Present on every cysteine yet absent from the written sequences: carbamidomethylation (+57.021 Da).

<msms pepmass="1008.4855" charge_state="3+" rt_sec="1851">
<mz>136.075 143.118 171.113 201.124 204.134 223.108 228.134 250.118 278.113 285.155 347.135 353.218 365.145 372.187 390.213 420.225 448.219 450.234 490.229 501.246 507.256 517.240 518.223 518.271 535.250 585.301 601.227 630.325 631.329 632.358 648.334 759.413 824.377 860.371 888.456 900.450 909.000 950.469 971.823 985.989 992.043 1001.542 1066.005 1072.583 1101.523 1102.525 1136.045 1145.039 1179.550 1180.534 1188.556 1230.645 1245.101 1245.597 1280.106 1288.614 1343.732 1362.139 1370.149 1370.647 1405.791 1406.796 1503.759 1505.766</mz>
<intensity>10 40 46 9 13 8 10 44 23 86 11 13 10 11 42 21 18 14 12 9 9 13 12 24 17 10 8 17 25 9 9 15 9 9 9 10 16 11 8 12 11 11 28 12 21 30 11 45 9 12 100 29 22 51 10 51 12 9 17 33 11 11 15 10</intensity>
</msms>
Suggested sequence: GINYSISSACATSAHCIGTALEQIQWGK
Conf.: 0.50
Other possibilities: GLNYSISSACATSAHCIGTALEQIQWGK (prob. 0.50)
Mass alone cannot separate the I and L versions.
Neutral mass: 3022.435 Da
Matched peaks, taking the likeliest candidate: 1188.556 (y_22(2+)); 285.155 (b_3); 1245.597 (y_23(2+) 13C); 1288.614 (y_24(2+)); 171.113 (b_2); 1145.039 (y_21(2+)); 250.118 (internal NY-CO); 390.213 (y_3); 143.118 (a_2); 1370.647 (y_25(2+) 13C); 1230.645 (y_11); 1066.005 (y_19(2+)); 518.271 (y_4); 278.113 (internal NY); 1245.101 (y_23(2+)); 420.225 (a_4); 1101.523 (y_20(2+)); 448.219 (b_4); 1370.149 (y_25(2+)); 630.325 (b_6-H2O); 535.250 (b_5); 759.413 (y_6); 1503.759 (y_13); 204.134 (y_2); 517.240 (b_5-H2O); 518.223 (b_5-NH3); 985.989 (y_18(2+)); 1343.732 (y_12); 1072.583 (y_9); 950.469 (y_17(2+)); 347.135 (internal NYS-H2O); 1001.542 (y_8); 228.134 (internal IN); 136.075 (Imm-Y); 365.145 (internal NYS); 1280.106 (y_24-NH3(2+)); 501.246 (y_4-NH3); 1179.550 (y_22-H2O(2+)); 507.256 (a_5); 888.456 (y_7); 648.334 (b_6); 201.124 (internal SI)

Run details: Experimental condition: material: biological traces on historical clothing; extract: SDS-PAGE single band, trypsin digest. Digestion enzyme: trypsin. Mass spectrometer: Orbitrap Astral.